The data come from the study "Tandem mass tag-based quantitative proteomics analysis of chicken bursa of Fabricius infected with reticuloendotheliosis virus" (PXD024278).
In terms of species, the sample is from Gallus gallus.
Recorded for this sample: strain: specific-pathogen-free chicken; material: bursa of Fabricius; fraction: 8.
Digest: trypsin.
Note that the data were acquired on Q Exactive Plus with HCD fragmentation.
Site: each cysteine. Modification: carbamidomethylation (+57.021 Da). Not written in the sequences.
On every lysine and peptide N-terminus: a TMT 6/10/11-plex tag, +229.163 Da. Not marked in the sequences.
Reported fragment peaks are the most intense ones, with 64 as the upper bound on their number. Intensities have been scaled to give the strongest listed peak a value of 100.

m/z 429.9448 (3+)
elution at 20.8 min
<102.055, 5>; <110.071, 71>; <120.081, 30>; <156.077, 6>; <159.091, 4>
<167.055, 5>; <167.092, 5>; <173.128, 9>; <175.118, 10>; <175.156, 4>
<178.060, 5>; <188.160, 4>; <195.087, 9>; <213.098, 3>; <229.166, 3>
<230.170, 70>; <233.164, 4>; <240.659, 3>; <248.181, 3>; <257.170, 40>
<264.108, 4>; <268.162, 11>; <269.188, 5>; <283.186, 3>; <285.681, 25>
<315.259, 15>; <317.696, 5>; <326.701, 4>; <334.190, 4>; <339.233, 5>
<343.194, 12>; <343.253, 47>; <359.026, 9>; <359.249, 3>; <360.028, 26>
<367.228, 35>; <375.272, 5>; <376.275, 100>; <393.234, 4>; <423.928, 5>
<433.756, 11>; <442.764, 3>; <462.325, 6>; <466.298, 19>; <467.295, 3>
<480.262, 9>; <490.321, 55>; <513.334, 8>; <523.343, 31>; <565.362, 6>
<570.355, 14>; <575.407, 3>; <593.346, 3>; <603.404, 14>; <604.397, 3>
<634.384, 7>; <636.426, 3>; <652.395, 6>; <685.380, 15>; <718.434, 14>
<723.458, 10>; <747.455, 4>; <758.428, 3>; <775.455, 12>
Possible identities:
  HVVSIFK, 0.99
Mods: only the fixed ones; Theoretical neutral mass: 1286.8116 Da; Bond coverage: 6 of 6; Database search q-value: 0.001; Protein match: FRY like transcription coactivator (FRYL, A0A8V0Z3Q1); Residues: 1877-1883
Peak assignments: imm H 110.07; imm F 120.08; whole tag 230.17; b3++ 283.19; b4-H2O++ 317.70; b4++ 326.70; a1+ 339.23; y1-NH3+ 359.25; b1+ 367.23; y1+ 376.28; b2+ 466.30; y2+ 523.34; b3+ 565.36; b4-H2O+ 634.38; y3+ 636.43; b4+ 652.40; y4+ 723.46